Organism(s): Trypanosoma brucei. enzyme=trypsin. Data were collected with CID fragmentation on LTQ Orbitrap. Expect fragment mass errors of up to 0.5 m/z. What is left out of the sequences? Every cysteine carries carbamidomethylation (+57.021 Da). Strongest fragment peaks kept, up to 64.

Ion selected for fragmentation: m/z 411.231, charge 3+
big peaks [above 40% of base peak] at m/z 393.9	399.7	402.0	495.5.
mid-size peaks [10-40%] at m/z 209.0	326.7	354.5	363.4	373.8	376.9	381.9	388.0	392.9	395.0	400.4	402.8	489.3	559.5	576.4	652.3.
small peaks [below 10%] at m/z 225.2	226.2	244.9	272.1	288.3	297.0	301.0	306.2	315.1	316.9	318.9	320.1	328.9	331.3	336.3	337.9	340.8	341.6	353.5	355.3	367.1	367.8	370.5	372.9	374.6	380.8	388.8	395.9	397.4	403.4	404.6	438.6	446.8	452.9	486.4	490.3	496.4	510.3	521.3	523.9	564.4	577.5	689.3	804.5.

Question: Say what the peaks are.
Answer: 288.3 [y2] | 402.0 [y3] | 489.3 [y4] | 576.4 [y5] | 689.3 [y6] | 804.5 [y7] | 402.8 [y7^2] | 495.5 [y9^2] | 559.5 [y10^2] | 393.9 [y7-18^2] | 225.2 [b2-18] | 363.4 [b7-18^2] | 490.3 [y4+i] | 577.5 [y5+i]

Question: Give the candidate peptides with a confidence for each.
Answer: NKGKDLSSNLR
Chance of being right: 99%
Other contenders: none in contention

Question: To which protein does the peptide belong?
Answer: Heat shock 70 kDa protein 4 (P11145), residues 251 to 261 (shared; other genes: 1).